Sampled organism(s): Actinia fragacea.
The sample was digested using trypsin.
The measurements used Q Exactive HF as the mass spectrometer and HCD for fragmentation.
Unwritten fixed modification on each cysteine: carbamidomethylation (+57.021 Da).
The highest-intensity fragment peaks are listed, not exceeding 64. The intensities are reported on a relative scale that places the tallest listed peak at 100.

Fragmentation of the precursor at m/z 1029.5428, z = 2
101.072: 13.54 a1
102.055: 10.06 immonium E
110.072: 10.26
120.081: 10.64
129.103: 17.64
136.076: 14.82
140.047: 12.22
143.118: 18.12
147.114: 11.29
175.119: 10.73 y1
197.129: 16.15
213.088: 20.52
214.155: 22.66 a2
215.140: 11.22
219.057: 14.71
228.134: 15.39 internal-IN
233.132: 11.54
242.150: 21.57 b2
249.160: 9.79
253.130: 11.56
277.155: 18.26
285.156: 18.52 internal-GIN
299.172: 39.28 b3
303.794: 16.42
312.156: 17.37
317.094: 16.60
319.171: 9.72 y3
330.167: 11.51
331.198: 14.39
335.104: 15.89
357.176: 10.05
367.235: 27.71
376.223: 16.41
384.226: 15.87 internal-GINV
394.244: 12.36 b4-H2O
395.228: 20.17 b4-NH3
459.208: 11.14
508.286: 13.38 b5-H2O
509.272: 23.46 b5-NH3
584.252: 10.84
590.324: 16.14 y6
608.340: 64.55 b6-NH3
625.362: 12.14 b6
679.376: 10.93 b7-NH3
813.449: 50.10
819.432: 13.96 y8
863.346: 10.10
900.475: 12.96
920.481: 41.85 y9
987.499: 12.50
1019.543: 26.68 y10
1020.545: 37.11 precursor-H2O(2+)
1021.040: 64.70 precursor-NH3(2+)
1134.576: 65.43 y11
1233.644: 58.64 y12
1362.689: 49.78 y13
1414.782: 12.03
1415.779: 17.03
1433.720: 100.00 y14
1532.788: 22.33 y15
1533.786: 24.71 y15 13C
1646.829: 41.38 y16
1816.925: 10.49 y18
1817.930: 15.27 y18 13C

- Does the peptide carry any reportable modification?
  None to report.

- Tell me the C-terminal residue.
  R, that is, arginine.

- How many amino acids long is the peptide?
  Number of residues: 20.

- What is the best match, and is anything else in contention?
    QLGINVAEVDVTTQSALSGR 0.99